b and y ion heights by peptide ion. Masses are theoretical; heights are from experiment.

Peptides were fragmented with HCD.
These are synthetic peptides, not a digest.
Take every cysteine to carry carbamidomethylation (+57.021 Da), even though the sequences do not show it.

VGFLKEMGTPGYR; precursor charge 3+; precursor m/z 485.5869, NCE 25
157.0972 10 b2
175.1190 2 y1
246.6319 73 y4^2+
297.1557 3 y5^2+
304.1656 9 b3
395.2037 16 y3
417.2496 3 b4
482.2520 3 b9^2+
492.2565 100 y4
519.7555 12 y9^2+
576.2975 10 y10^2+
593.3042 4 y5
640.8208 8 b12^2+
649.8317 23 y11^2+
650.3256 29 y6
674.3872 4 b6
678.3425 70 y12^2+
781.3661 6 y7
805.4277 3 b7
862.4492 15 b8
910.4088 9 y8
963.4968 15 b9

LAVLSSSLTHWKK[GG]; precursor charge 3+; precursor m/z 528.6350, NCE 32
185.1284 85 b2
261.1557 53 y1
284.1969 26 b3
356.6981 5 y4^2+
389.2507 21 y2
407.2219 6 y5^2+
463.7640 6 y6^2+
507.2800 12 y7^2+
550.7960 48 y8^2+
575.3300 31 y3
594.3120 100 y9^2+
650.8541 77 y10^2+
700.3882 45 y11^2+
712.3889 29 y4
735.9068 23 y12^2+
813.4366 31 y5
1013.5527 16 y7
1100.5847 23 y8
1187.6167 25 y9

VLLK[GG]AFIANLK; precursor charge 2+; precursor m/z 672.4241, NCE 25
147.1128 6 y1
213.1598 28 b2
260.1969 5 y2
326.2438 9 b3
374.2398 8 y3
445.2769 20 y4
509.8058 16 y8^2+
558.3610 11 y5
566.3478 100 y9^2+
568.3817 26 b4
622.8899 21 y10^2+
639.4188 14 b5
705.4294 25 y6
776.4665 56 y7
786.4872 7 b6
899.5713 11 b7
970.6084 6 b8
1018.6044 32 y8
1084.6514 3 b9
1131.6885 23 y9
1197.7354 5 b10

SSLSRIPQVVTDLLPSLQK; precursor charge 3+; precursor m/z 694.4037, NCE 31
147.1128 12 y1
175.0713 4 b2
275.1714 8 y2
286.6738 3 y5^2+
371.2163 4 b7^2+
388.2554 6 y3
399.7578 2 y7^2+
435.2456 25 b8^2+
457.2713 2 y8^2+
475.2875 5 y4
484.7798 39 b9^2+
531.2885 10 b5
534.3140 11 b10^2+
572.3402 100 y5
584.8379 3 b11^2+
642.3513 8 b12^2+
644.3726 26 b6
685.4243 25 y6
698.8934 3 b13^2+
741.4254 3 b7
798.5084 14 y7
869.4839 40 b8
897.5278 8 y16^2+
913.5353 21 y8
954.0698 5 y17^2+
968.5524 42 b9
1014.5830 51 y9
1067.6207 9 b10
1113.6514 10 y10
1283.6954 7 b12